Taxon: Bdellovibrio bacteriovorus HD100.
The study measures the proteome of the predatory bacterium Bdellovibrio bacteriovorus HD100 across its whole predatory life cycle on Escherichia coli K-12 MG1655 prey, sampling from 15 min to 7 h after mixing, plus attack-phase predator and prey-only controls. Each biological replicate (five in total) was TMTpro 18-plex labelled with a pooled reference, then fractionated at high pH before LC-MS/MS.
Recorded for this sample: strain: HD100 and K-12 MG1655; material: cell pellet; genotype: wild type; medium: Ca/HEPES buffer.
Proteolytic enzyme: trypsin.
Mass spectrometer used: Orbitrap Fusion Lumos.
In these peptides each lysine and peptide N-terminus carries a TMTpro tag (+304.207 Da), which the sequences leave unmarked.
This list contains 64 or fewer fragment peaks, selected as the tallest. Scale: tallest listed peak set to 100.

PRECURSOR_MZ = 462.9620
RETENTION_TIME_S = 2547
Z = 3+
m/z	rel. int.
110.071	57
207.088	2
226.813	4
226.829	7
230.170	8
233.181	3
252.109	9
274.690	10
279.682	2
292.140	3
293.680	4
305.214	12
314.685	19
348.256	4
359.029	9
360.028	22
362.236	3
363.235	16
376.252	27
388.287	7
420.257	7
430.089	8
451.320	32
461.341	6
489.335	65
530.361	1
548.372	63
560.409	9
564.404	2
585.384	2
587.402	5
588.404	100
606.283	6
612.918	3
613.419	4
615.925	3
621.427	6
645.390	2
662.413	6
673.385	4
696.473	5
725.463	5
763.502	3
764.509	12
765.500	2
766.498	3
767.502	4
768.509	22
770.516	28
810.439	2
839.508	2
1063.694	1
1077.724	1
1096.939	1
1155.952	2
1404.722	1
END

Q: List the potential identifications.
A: ALVHNPK [secure]

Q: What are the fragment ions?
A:
mz,ion
588.404,b3
489.335,b2
548.372,y2
110.071,H immonium
451.320,y1
376.252,b1
363.235,b4 2+
305.214,tag ion
274.690,y2 2+
560.409,a3
252.109,internal-HN
420.257,b5 2+
662.413,y3
461.341,a2
725.463,b4
348.256,a1
645.390,y3-NH3
839.508,b5
530.361,y2-H2O

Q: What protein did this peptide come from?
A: Putative ATP-binding component of a transport system (yadG, Q6ML88), residues 149 to 155.

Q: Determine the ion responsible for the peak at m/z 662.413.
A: The signal at m/z 662.413 is annotated y3: the last 3 residues (NPK), charge 1+.